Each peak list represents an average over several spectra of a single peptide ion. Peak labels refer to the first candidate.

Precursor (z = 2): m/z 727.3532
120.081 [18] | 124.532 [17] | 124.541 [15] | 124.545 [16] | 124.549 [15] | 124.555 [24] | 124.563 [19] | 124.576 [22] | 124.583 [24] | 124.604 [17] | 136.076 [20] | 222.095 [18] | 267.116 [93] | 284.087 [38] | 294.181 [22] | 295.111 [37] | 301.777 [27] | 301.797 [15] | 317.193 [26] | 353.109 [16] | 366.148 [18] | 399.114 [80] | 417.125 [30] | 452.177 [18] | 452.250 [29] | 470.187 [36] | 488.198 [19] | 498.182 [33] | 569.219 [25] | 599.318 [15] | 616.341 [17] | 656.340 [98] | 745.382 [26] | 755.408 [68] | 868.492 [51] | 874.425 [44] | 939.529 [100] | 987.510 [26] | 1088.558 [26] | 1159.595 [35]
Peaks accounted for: {"136.076": "imm. Y", "267.116": "a2", "295.111": "b2", "317.193": "y3", "366.148": "b3", "599.318": "y6-NH3", "616.341": "y6", "745.382": "y7", "874.425": "y8", "987.510": "y9", "1088.558": "y10", "1159.595": "y11"}
First choice: MYATLEEAIDAAR, 99%
Mods: none
Theoretical neutral mass: 1452.6919 Da
From protein: Acidic protein MsyB (msyB, P25738)
Protein positions: 3-15

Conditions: The sample derives from Escherichia coli. Ion dissociation was performed by HCD.